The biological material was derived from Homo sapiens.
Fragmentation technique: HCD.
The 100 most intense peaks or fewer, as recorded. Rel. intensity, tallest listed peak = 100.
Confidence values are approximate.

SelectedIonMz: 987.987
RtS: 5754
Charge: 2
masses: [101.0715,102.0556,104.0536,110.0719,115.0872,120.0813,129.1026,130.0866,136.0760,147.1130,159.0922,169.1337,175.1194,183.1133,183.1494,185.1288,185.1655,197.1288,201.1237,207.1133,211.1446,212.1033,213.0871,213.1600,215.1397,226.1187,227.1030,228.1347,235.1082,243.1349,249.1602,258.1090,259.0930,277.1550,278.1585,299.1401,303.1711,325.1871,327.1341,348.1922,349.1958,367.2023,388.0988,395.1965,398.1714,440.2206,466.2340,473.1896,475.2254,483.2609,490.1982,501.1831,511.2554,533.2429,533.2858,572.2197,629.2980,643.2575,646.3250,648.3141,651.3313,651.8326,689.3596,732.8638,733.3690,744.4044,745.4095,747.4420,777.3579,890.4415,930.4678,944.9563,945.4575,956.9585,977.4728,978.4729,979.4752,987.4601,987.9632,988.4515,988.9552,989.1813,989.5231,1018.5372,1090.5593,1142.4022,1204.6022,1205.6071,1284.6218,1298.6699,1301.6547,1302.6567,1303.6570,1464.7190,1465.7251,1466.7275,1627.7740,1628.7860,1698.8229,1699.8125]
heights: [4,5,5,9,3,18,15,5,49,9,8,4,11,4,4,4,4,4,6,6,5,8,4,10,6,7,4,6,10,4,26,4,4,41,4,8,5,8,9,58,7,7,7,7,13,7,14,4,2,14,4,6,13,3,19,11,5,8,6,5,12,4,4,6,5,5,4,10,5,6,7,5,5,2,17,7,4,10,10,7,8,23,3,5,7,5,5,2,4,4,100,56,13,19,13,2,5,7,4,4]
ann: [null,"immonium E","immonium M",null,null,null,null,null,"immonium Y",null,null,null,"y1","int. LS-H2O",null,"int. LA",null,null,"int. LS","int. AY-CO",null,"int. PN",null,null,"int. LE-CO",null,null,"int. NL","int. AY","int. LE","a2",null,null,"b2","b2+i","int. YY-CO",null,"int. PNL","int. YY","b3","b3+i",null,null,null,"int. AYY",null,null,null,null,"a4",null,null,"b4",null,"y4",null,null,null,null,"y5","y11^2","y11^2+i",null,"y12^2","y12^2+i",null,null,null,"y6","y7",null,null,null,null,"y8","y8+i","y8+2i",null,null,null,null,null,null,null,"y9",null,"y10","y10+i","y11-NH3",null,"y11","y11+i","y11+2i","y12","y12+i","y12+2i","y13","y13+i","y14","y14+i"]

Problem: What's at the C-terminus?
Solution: It is arginine (R).

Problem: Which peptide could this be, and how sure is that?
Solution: YLAYYPNLSLEDMLNR
Conf.: 0.99

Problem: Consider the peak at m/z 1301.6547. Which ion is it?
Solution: At m/z 1301.6547 the ion is y11, which denotes the last 11 residues (PNLSLEDMLNR), charge 1+.

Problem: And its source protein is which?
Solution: Ribokinase (RBKS, Q9H477), residues 278 to 293.

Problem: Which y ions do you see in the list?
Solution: y1, y4, y5, y6, y7, y8, y9, y10, y11, y12, y13 and y14.

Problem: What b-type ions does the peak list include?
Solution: b2, b3 and b4.